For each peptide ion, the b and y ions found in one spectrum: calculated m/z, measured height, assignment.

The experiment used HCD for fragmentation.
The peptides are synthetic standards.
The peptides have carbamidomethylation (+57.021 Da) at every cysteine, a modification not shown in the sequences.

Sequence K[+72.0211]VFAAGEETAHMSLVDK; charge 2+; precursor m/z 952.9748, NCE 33
147.1128 / 41 "y1",
262.1397 / 48 "y2",
300.1918 / 100 "b2",
361.2082 / 19 "y3",
447.2602 / 65 "b3",
518.2973 / 19 "b4",
561.3243 / 25 "y5",
692.3647 / 24 "y6",
829.4236 / 35 "y7",
1130.5510 / 19 "y10",
1316.6151 / 67 "y12",
1344.6252 / 65 "b12",
1387.6522 / 35 "y13",
1458.6893 / 22 "y14",
1605.7577 / 65 "y15"

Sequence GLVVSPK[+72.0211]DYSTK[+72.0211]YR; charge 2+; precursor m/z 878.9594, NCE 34
171.1128 / 23 "b2",
175.1190 / 10 "y1",
270.1812 / 61 "b3",
338.1823 / 5 "y2",
369.2496 / 5 "b4",
456.2816 / 3 "b5",
538.2984 / 4 "y3",
602.7958 / 2 "y8 2+",
639.3461 / 5 "y4",
651.3223 / 49 "y9 2+",
694.8383 / 6 "y10 2+",
726.3781 / 13 "y5",
889.4414 / 32 "y6",
1004.4683 / 31 "y7",
1204.5845 / 16 "y8",
1301.6372 / 100 "y9",
1388.6692 / 72 "y10",
1487.7377 / 21 "y11"

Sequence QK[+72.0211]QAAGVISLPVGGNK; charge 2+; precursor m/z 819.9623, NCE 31
147.1128 / 8 "y1",
261.1557 / 6 "y2",
318.1772 / 6 "y3",
329.1819 / 45 "b2",
375.1987 / 27 "y4",
457.2405 / 16 "b3",
474.2671 / 3 "y5",
478.2640 / 1 "b9 2+",
528.2776 / 11 "b4",
571.3198 / 100 "y6",
583.3324 / 1 "b11 2+",
599.3148 / 8 "b5",
656.3362 / 4 "b6",
684.4039 / 8 "y7",
771.4359 / 28 "y8",
868.4887 / 2 "b8",
884.5200 / 29 "y9",
955.5207 / 2 "b9",
983.5884 / 9 "y10",
1040.6099 / 33 "y11",
1068.6047 / 1 "b10",
1111.6470 / 16 "y12",
1165.6576 / 1 "b11",
1182.6841 / 14 "y13",
1310.7427 / 12 "y14",
1378.7689 / 1 "b14"

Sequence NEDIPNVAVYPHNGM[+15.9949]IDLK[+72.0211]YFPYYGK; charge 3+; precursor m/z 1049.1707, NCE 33
147.1128 / 3 "y1",
204.1343 / 8 "y2",
244.0928 / 82 "b2",
359.1198 / 100 "b3",
367.1976 / 24 "y3",
472.2038 / 5 "b4",
530.2609 / 5 "y4",
627.3137 / 60 "y5",
774.3821 / 19 "y6",
937.4454 / 10 "y7",
967.4613 / 4 "y15 2+",
1015.9877 / 10 "y16 2+",
1097.5193 / 4 "y17 2+",
1137.5615 / 5 "y8",
1182.5721 / 3 "y19 2+",
1250.6456 / 5 "y9",
1337.6542 / 4 "y22 2+",
1365.6725 / 3 "y10",
1625.7920 / 2 "y12",
1796.8564 / 2 "y14"

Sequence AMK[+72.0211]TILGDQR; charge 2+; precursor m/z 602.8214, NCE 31
175.1190 / 100 "y1",
203.0849 / 18 "b2",
303.1775 / 83 "y2",
403.2010 / 30 "b3",
418.2045 / 6 "y3",
475.2259 / 64 "y4",
501.7826 / 2 "y8 2+",
504.2487 / 10 "b4",
588.3100 / 63 "y5",
617.3327 / 80 "b5",
701.3940 / 43 "y6",
730.4167 / 2 "b6",
787.4382 / 1 "b7",
802.4418 / 78 "y7",
1002.5579 / 19 "y8"

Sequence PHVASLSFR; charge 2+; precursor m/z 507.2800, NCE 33
175.1190 / 37 "y1",
235.1190 / 94 "b2",
322.1874 / 2 "y2",
334.1874 / 10 "b3",
409.2194 / 3 "y3",
458.7536 / 46 "y8 2+",
492.2565 / 3 "b5",
522.3035 / 3 "y4",
609.3355 / 18 "y5",
680.3726 / 87 "y6",
779.4410 / 100 "y7",
916.4999 / 9 "y8"

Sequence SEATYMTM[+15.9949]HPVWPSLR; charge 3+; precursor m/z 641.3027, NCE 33
175.1190 / 23 "y1",
217.0819 / 65 "b2",
288.1190 / 15 "b3",
288.2030 / 3 "y2",
375.2350 / 2 "y3",
389.1667 / 2 "b4",
427.7478 / 6 "y7 2+",
472.2878 / 36 "y4",
496.2773 / 12 "y8 2+",
569.7949 / 4 "y9 2+",
620.3188 / 11 "y10 2+",
658.3671 / 21 "y5",
685.8391 / 12 "y11 2+",
757.4355 / 11 "y6",
767.3707 / 8 "y12 2+",
817.8945 / 6 "y13 2+",
853.4131 / 6 "y14 2+",
854.4883 / 100 "y7",
991.5472 / 23 "y8",
1138.5826 / 2 "y9",
1239.6302 / 4 "y10"

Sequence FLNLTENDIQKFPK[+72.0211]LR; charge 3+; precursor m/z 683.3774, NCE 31
175.1190 / 41 "y1",
261.1598 / 63 "b2",
288.2030 / 8 "y2",
293.1896 / 2 "y4 2+",
375.2027 / 43 "b3",
430.7713 / 5 "y6 2+",
488.2867 / 27 "b4",
551.3426 / 7 "y8 2+",
585.3719 / 100 "y4",
589.3344 / 6 "b5",
608.8561 / 7 "y9 2+",
665.8775 / 7 "y10 2+",
730.3988 / 29 "y11 2+",
732.3801 / 1 "b12 2+",
732.4403 / 63 "y5",
780.9065 / 65 "b13 2+",
780.9227 / 65 "y12 2+",
832.4199 / 1 "b7",
837.4647 / 36 "y13 2+",
860.5353 / 30 "y6",
894.4861 / 98 "y14 2+",
947.4469 / 2 "b8",
951.0282 / 15 "y15 2+",
988.5938 / 36 "y7",
1101.6779 / 16 "y8",
1188.5895 / 1 "b10",
1216.7048 / 5 "y9",
1316.6844 / 1 "b11",
1330.7478 / 9 "y10",
1459.7904 / 3 "y11",
1463.7529 / 1 "b12",
1560.8380 / 4 "y12"

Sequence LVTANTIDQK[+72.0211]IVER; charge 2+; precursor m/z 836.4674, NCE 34
175.1190 / 30 "y1",
213.1598 / 46 "b2",
304.1616 / 22 "y2",
314.2074 / 25 "b3",
385.2445 / 4 "b4",
403.2299 / 32 "y3",
499.2875 / 3 "b5",
516.3140 / 23 "y4",
578.8140 / 1 "b10 2+",
600.3351 / 4 "b6",
635.3561 / 3 "b11 2+",
716.4301 / 21 "y5",
828.4462 / 5 "b8",
844.4887 / 59 "y6",
956.5048 / 1 "b9",
959.5156 / 100 "y7",
1072.5997 / 56 "y8",
1156.6208 / 4 "b10",
1173.6473 / 46 "y9",
1287.6903 / 57 "y10",
1358.7274 / 29 "y11",
1459.7751 / 40 "y12",
1558.8435 / 1 "y13"

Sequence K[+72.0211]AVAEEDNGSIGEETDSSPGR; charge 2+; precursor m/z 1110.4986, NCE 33
175.1190 / 15 "y1",
232.1404 / 5 "y2",
272.1605 / 82 "b2",
329.1932 / 50 "y3",
371.2289 / 100 "b3",
416.2252 / 18 "y4",
442.2660 / 8 "b4",
503.2572 / 59 "y5",
571.3086 / 12 "b5",
618.2842 / 16 "y6",
646.2917 / 7 "y13 2+",
719.3318 / 23 "y7",
848.3745 / 26 "y8",
977.4171 / 11 "y9",
1034.4385 / 96 "y10",
1147.5226 / 29 "y11",
1234.5546 / 27 "y12",
1291.5760 / 31 "y13",
1405.6190 / 22 "y14",
1520.6459 / 27 "y15",
1649.6885 / 19 "y16",
1778.7311 / 14 "y17",
1849.7682 / 18 "y18"

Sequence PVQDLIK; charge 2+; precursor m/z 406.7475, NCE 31
147.1128 / 74 "y1",
197.1284 / 51 "b2",
260.1969 / 20 "y2",
325.1870 / 18 "b3",
358.2211 / 1 "y6 2+",
373.2809 / 22 "y3",
440.2140 / 48 "b4",
488.3079 / 16 "y4",
553.2980 / 34 "b5",
616.3665 / 100 "y5",
666.3821 / 3 "b6",
715.4349 / 92 "y6"

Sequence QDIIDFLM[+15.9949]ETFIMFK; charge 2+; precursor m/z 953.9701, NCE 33
147.1128 / 77 "y1",
244.0928 / 14 "b2",
294.1812 / 100 "y2",
357.1768 / 45 "b3",
470.2609 / 17 "b4",
585.2878 / 12 "b5",
1175.5839 / 25 "y9",
1482.7185 / 14 "b12"

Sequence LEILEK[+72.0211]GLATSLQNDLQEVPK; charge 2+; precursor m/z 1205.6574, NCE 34
147.1128 / 22 "y1",
243.1339 / 100 "b2",
244.1656 / 77 "y2",
343.2340 / 13 "y3",
356.2180 / 49 "b3",
469.3021 / 10 "b4",
472.2766 / 8 "y4",
598.3447 / 5 "b5",
600.3351 / 9 "y5",
713.4192 / 12 "y6",
855.4822 / 13 "b7",
942.4891 / 15 "y8",
968.5663 / 7 "b8",
1070.5476 / 12 "y9",
1183.6317 / 9 "y10",
1270.6637 / 17 "y11",
1371.7114 / 23 "y12",
1442.7485 / 19 "y13",
1612.8541 / 22 "y15"

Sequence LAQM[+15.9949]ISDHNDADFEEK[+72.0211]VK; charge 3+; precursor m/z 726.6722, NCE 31
147.1128 / 100 "y1",
185.1284 / 59 "b2",
246.1812 / 28 "y2",
313.1870 / 33 "b3",
426.2291 / 21 "y6 2+",
446.2973 / 23 "y3",
460.2224 / 40 "b4",
571.2507 / 6 "b10 2+",
575.3399 / 18 "y4",
576.7746 / 9 "y9 2+",
660.3385 / 19 "b6",
664.2828 / 15 "b12 2+",
704.3825 / 71 "y5",
737.8170 / 7 "b13 2+",
775.3655 / 41 "b7",
803.3550 / 33 "y13 2+",
851.4509 / 21 "y6",
859.8970 / 42 "y14 2+",
933.4147 / 36 "y15 2+",
966.4778 / 19 "y7",
997.4440 / 11 "y16 2+",
1016.4518 / 5 "b17 2+",
1032.9625 / 13 "y17 2+",
1037.5150 / 31 "y8",
1152.5419 / 31 "y9",
1266.5848 / 20 "y10",
1403.6438 / 5 "y11",
1518.6707 / 2 "y12",
1605.7028 / 1 "y13"